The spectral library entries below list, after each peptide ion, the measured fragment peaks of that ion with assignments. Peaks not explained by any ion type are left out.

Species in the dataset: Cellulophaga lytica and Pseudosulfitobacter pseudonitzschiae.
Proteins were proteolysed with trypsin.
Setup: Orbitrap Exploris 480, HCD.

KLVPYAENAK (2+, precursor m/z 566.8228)
101.107 5 a1
129.102 34 y1-H2O
130.087 2 y1-NH3
136.076 2 imm(Y)
147.113 4 y1
197.129 1 internal VP
214.192 2 a2
218.152 1 y2
224.176 4 b2-H2O
225.159 4 b2-NH3
233.130 1 internal PY-CO
242.187 5 b2
261.124 2 internal PY
310.215 1 internal LVP
313.260 6 a3
323.244 13 b3-H2O
324.225 4 b3-NH3
341.255 24 b3
386.167 1 internal AENA
396.698 8 y7^2
461.237 3 y4
532.273 7 y5
558.309 6 parent-NH3^2
646.284 5 internal PYAENA
695.338 6 y6
775.365 4 y7-NH3
792.390 100 y7
801.453 1 b7
873.451 2 y8-H2O
874.434 1 y8-NH3
891.458 28 y8
986.528 1 b9
1004.543 8 y9
Assignment confidence: 99%

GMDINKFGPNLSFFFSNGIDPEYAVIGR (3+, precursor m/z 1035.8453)
120.081 25 imm(F)
232.141 13 y2
243.145 5 internal NK
267.149 6 internal FF-CO
295.144 6 internal FF
304.098 13 b3
345.224 12 y3
382.177 5 internal SFF
389.186 5 a4
417.180 6 b4
444.295 11 y4
452.747 8 y8^2
515.329 10 y5
628.808 6 b12-H2O^2
678.390 9 y6
789.365 4 b7-NH3
806.386 14 b7
863.404 5 b8
904.488 100 y8
1019.514 56 y9
1132.595 6 y10
1187.585 7 b11
1189.624 22 y11
1256.621 6 b12-H2O
1286.648 5 y12-NH3
1303.672 12 y12
1390.704 22 y13
1421.687 5 b13
1537.760 7 y14
1684.832 6 y15
Assignment confidence: 99%

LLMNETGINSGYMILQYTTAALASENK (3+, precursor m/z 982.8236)
101.071 15 imm(Q)
104.053 57 imm(M)
129.103 16 y1-H2O
136.076 83 imm(Y)
147.113 12 y1
199.180 24 a2
227.176 36 b2
242.150 39 internal LQ
244.129 13 y2-NH3
261.157 26 y2
372.187 14 y3-H2O
390.200 12 y3
405.215 8 internal LQY
477.230 81 y4
548.268 76 y5
601.302 22 b5
639.818 14 y12-H2O^2
661.350 53 y6
702.351 10 b6
732.389 87 y7
742.351 12 b7-NH3
759.373 12 b7
803.425 53 y8
855.428 16 b8-NH3
872.455 19 b8
904.474 83 y9
986.495 13 b9
1005.523 99 y10
1073.538 13 b10
1112.534 11 b11-H2O
1113.534 13 b11-NH3
1130.553 34 b11
1150.587 12 y11-H2O
1168.587 100 y11
1276.598 25 b12-NH3
1278.623 10 y12-H2O
1279.627 22 y12-NH3
1293.612 51 b12
1296.644 57 y12
1297.646 58 y12 M+1
1409.720 28 y13
1410.728 39 y13 M+1
1424.658 40 b13
Assignment confidence: 99%

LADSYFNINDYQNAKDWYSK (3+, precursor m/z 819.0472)
120.081 26 imm(F)
129.102 21 y1-H2O
136.076 62 imm(Y)
147.113 18 y1
157.134 100 a2
185.129 79 b2
200.140 18 internal AK
203.066 15 internal DS
223.108 14 internal SY-CO
228.135 11 internal NI
234.145 50 y2
251.102 13 internal SY
262.118 32 internal FN
274.103 14 internal ADS
283.145 10 y4-H2O^2
300.156 44 b3
348.119 29 internal DSY-H2O
366.129 19 internal DSY
369.178 15 b4-H2O
387.187 22 b4
397.208 40 y3
425.181 15 internal YFN
437.170 8 internal ADSY
513.198 10 internal DSYF
522.258 19 a5
532.242 8 b5-H2O
550.254 9 b5
583.289 40 y4
651.810 17 y10^2
698.314 41 y5
709.321 9 y11^2
766.345 52 y12^2
822.888 35 y13^2
826.409 21 y6
871.396 12 y14-NH3^2
879.910 60 y14^2
897.448 18 y7
944.932 14 y15-NH3^2
953.443 81 y15^2
1011.489 37 y8
1034.978 23 y16^2
1078.494 22 y17^2
1122.526 14 y9-NH3
1127.497 13 y18-NH3^2
1136.010 35 y18^2
1139.551 21 y9
1171.525 19 y19^2
1302.609 32 y10
1417.638 20 y11
1514.656 11 y12-NH3
1531.680 44 y12
Assignment confidence: 99%